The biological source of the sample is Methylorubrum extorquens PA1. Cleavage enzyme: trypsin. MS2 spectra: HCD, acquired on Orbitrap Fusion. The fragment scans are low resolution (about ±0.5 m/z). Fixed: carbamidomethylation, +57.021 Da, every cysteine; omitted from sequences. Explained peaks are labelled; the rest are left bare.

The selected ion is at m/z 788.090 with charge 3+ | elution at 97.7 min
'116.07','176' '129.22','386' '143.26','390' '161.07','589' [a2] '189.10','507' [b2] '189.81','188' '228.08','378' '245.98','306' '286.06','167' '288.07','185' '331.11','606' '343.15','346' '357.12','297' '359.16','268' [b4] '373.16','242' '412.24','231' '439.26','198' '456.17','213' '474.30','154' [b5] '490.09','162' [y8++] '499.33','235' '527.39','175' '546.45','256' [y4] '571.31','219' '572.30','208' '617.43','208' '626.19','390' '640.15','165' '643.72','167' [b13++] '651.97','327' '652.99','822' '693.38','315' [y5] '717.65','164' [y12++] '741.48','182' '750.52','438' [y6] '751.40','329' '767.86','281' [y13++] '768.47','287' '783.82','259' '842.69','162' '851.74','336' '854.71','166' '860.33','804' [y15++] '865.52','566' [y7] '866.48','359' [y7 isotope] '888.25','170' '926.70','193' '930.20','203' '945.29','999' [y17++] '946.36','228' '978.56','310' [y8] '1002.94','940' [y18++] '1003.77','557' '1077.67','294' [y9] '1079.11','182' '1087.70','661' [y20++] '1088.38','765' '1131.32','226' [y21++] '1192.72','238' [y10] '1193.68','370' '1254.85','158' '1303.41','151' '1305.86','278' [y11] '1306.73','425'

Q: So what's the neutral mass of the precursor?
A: 2361.248 Da, which is the difference m/z − 1.00728 multiplied by 3.

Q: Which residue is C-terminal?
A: R (arginine).

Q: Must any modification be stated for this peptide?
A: No modifications to list.

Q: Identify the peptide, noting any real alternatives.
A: TSGIDGIALTKLDVLDGFEEIR (prob. 99%)

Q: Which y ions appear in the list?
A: y4, y5, y6, y7, y8, y9, y10, y11, y12, y13, y15, y17, y18, y20 and y21.